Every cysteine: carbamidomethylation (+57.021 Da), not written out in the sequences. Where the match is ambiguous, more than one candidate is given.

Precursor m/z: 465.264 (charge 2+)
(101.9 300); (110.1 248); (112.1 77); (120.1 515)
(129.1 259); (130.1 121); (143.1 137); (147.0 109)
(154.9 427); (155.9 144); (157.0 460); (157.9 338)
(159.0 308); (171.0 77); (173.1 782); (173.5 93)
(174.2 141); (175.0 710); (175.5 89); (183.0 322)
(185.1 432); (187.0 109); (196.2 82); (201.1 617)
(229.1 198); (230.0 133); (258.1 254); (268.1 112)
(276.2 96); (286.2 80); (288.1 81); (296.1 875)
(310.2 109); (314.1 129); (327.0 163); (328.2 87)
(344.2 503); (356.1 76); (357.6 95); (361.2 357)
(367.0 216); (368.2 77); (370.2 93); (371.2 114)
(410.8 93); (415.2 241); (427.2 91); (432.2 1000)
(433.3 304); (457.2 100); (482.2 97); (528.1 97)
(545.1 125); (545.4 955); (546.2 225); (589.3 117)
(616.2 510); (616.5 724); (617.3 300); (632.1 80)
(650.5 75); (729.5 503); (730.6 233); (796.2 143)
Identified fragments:
y3	432.2
y4	545.4
b3-H2O	296.1
a2	173.1
y5	616.5
y1	175.0
b2	201.1
y6	729.5
y2	361.2
b2-H2O	183.0
y3 13C	433.3
y5 13C	617.3
a1	101.9
y3-NH3	415.2
y6 13C	730.6
y4 13C	546.2
b3	314.1
a3	286.2
Ranked matches:
1) EALALAWR (99%)
Molecular formula: C43H68N12O11
Theoretical neutral mass: 928.5131 Da
Backbone bonds with an ion: 6 of 7
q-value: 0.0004
From protein: snRNA-activating protein complex subunit 1 (SNAPC1, Q16533)
Neutral mass: 928.513 Da
Residues the ladder does not order: E1-A2

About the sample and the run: The biological material was derived from Homo sapiens. Sample details: strain: U2OS; material: cell lysate immunoprecipitate; treatment: neocarzinostatin; time: 30 min; antibody: S2P-RNAPII; extract: immunoprecipitation, on-bead digestion. The digesting enzyme was trypsin. The instrument was Orbitrap Fusion Lumos, and the fragmentation method was HCD. The fragment scans are low resolution (about ±0.5 m/z).